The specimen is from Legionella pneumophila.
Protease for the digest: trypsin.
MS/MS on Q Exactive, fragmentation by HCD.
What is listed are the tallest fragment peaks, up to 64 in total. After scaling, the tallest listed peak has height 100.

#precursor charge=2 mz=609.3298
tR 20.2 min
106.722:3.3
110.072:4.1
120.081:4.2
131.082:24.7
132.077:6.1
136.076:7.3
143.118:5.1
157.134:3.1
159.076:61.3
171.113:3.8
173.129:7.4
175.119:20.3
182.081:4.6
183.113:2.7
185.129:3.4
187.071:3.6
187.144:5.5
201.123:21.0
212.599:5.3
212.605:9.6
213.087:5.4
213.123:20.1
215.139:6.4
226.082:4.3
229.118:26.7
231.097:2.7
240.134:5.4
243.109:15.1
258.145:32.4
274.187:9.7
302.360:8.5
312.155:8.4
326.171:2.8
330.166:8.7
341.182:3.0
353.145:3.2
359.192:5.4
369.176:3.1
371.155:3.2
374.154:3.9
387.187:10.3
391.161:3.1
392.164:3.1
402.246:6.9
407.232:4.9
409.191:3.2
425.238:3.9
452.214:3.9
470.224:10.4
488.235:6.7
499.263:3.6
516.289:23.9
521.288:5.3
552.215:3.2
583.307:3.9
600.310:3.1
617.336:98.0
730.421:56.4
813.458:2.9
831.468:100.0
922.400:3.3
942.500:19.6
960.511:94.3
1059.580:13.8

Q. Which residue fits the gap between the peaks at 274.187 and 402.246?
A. gap=128.059; residue=glutamine (Q); residue mass=128.059

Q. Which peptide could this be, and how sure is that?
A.
#1 SAVETITNQVR, 99%

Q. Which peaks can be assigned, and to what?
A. 131.082 (a2); 143.118 (AV-CO internal); 159.076 (b2); 171.113 (AV internal); 175.119 (y1); 187.144 (TI-CO internal); 201.123 (VE-CO internal); 213.087 (ET-H2O internal); 215.139 (TI internal); 229.118 (VE internal); 231.097 (ET internal); 240.134 (b3-H2O); 243.109 (NQ internal); 258.145 (b3); 274.187 (y2); 312.155 (VET-H2O internal); 330.166 (VET internal); 359.192 (a4); 369.176 (b4-H2O); 387.187 (b4); 402.246 (y3); 407.232 (y7-H2O^2+); 470.224 (b5-H2O); 488.235 (b5); 499.263 (y4-NH3); 516.289 (y4); 521.288 (y9-H2O^2+); 583.307 (b6-H2O); 600.310 (y5-NH3); 617.336 (y5); 730.421 (y6); 813.458 (y7-H2O); 831.468 (y7); 942.500 (y8-H2O); 960.511 (y8); 1059.580 (y9)